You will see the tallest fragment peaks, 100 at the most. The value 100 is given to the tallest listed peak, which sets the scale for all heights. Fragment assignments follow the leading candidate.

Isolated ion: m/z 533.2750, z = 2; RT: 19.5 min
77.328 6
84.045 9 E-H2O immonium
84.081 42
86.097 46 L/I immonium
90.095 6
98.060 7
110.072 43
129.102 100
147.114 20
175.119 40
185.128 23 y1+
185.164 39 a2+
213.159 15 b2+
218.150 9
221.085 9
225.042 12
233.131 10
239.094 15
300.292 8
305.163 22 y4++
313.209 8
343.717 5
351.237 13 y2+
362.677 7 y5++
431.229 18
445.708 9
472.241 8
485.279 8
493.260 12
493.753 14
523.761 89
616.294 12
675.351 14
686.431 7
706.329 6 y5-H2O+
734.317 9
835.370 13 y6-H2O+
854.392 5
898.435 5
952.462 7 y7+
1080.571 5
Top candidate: LVEDEER(+10.01)R(+10.01)
Confidence: very high, 99%
Mods: a heavy SILAC label on R7 and a heavy SILAC label on R8; Chemical formula: C30[13C]12H72N6[15N]8O17; Calculated monoisotopic mass: 1064.5365 Da; Precursor mass error: -1.0 ppm; Bonds covered: 6 of 7; Source protein: Cytoplasmic dynein 1 heavy chain 1 (Dync1h1, Q9JHU4); Protein positions: 2835-2842; Taxon: Mus musculus; Measured neutral mass: 1064.535 Da

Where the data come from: The material is from Mus musculus. The protease used was trypsin. The mass spectrometer used was Q Exactive HF-X, with HCD as the fragmentation method.